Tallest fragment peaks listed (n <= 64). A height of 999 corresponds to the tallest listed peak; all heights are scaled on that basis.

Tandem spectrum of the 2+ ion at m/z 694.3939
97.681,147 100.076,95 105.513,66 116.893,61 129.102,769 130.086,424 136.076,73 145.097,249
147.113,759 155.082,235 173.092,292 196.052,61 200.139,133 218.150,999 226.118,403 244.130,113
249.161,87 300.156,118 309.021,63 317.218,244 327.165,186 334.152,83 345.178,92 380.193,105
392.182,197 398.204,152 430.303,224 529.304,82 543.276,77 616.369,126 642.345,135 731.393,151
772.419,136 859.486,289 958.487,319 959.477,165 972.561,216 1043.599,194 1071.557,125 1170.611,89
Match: ATATALKDADIVAK
Confidence: confident
Theoretical neutral mass: 1386.7718 Da; Precursor error: +1.0 ppm; Explained intensity: 80%; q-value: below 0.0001; Protein: Uncharacterized protein (LtaPh_3535400, A0A640KU25); Position in protein: 346-359; Organism: Leishmania tarentolae
Labelled peaks: 147.113: y1, 218.150: y2, 317.218: y3, 430.303: y4, 616.369: y6, 731.393: y7, 859.486: y8, 1043.599: y10, 173.092: b2, 244.130: b3, 345.178: b4, 529.304: b6, 772.419: b8, 958.487: b10, 1071.557: b11, 129.102: y1-H2O, 130.086: y1-NH3, 200.139: y2-H2O, 155.082: b2-H2O, 226.118: b3-H2O, 327.165: b4-H2O, 398.204: b5-H2O, 145.097: a2, 300.156: internal ADI

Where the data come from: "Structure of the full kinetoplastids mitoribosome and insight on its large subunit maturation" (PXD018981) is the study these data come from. The study's record names Leishmania tarentolae and Trypanosoma cruzi cruzi. Proteolysis was carried out with trypsin. Instrument for these spectra: Q Exactive.